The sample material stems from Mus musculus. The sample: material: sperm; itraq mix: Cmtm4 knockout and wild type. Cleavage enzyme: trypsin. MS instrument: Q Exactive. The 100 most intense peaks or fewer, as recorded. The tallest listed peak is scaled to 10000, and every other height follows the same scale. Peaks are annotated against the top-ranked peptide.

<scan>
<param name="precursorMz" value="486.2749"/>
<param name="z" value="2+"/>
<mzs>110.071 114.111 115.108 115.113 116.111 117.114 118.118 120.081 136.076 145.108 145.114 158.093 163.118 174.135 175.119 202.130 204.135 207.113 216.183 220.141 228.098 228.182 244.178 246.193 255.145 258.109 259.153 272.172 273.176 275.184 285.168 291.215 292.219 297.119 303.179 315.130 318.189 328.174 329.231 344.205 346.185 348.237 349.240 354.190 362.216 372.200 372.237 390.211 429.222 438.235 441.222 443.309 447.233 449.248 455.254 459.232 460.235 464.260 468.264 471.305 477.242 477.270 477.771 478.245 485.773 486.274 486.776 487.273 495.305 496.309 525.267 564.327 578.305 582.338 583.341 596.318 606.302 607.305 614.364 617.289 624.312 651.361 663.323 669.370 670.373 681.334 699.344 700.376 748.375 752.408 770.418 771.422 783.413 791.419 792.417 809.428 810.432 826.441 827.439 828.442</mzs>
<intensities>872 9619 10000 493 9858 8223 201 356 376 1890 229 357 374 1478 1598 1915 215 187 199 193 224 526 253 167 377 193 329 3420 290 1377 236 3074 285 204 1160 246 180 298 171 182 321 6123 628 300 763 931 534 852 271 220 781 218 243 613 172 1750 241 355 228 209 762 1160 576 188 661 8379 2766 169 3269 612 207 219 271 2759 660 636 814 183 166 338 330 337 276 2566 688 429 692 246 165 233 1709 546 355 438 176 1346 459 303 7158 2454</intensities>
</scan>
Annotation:
m/z 291.215: y1 +K[iTRAQ4plex]
m/z 348.237: y2 +G
m/z 495.305: y3 +F
m/z 582.338: y4 +S
m/z 669.370: y5 +S
m/z 770.418: y6 +T
m/z 202.130: b1 +[iTRAQ4plex]-G
m/z 303.179: b2 +T
m/z 390.211: b3 +S
m/z 477.242: b4 +S
m/z 624.312: b5 +F
m/z 681.334: b6 +G
m/z 564.327: y4-H2O
m/z 651.361: y5-H2O
m/z 752.408: y6-H2O
m/z 285.168: b2-H2O
m/z 372.200: b3-H2O
m/z 459.232: b4-H2O
m/z 606.302: b5-H2O
m/z 663.323: b6-H2O
m/z 174.135: a1
m/z 275.184: a2
m/z 362.216: a3
m/z 449.248: a4
m/z 596.318: a5
m/z 477.270: parent-H2O++
m/z 486.274: parent++
m/z 120.081: F immonium
m/z 145.108: intact tag
m/z 114.111: reporter ion
m/z 115.108: reporter ion
m/z 115.113: reporter ion
m/z 116.111: reporter ion
m/z 117.114: reporter ion
m/z 118.118: reporter ion iso1
m/z 292.219: y1 iso1
m/z 349.240: y2 iso1
m/z 460.235: b4-H2O iso1
m/z 477.771: parent-H2O++ iso1
m/z 478.245: b4 iso1
m/z 486.776: parent++ iso1
m/z 487.273: parent++ iso2
m/z 496.309: y3 iso1
m/z 583.341: y4 iso1
m/z 607.305: b5-H2O iso1
m/z 670.373: y5 iso1
m/z 771.422: y6 iso1
Proposed sequence: [iTRAQ4plex]-GTSSFGK[iTRAQ4plex]
Confidence: 0.99
Alternatives: -
Formula: C37[13C]6H70N10[15N]2O13 | Monoisotopic mass: 970.5327 Da | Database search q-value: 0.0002 | Residues the ladder does not order: none